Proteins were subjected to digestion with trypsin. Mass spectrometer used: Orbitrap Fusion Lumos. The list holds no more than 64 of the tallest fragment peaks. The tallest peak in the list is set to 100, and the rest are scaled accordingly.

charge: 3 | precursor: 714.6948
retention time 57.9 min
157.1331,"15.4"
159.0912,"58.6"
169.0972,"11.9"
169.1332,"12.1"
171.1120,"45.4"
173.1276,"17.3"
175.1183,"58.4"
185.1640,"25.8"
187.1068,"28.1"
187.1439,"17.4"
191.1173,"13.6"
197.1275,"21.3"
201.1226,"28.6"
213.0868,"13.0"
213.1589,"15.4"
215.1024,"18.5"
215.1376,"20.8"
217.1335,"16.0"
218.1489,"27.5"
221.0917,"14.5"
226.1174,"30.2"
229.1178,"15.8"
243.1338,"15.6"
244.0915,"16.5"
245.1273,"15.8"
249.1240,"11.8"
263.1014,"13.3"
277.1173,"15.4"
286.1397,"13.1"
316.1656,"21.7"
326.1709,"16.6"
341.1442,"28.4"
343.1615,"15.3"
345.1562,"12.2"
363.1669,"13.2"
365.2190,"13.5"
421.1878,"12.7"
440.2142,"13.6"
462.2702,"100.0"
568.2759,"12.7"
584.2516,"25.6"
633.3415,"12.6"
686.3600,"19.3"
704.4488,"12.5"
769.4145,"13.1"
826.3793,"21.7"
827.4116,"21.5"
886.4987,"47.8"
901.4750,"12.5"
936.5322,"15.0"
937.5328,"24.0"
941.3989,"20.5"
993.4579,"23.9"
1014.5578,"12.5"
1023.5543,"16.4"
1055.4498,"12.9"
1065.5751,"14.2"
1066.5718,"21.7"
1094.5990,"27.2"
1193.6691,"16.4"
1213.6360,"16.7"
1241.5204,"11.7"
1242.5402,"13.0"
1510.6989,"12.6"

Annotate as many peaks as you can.
159.0912  Imm-W
171.1120  b2
201.1226  y2-NH3
218.1489  y2
244.0915  ADG internal
286.1397  b3
316.1656  PFA internal
326.1709  PDL internal
343.1615  b4
345.1562  GTW internal
365.2190  y3
462.2702  y4
769.4145  y14 2+
886.4987  y8
1023.5543  y9
1094.5990  y10
1193.6691  y11

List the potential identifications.
VADGFDGTWVAHPDLVPFAK (prob. 0.99)

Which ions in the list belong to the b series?
b2, b3 and b4.

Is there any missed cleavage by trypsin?
None present.

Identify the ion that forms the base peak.
Peak m/z 462.2702 -> y4: the last 4 residues (PFAK), charge 1+.

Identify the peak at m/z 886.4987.
Ion: y8. m/z: 886.4987. Corresponds to the last 8 residues (PDLVPFAK), charge 1+.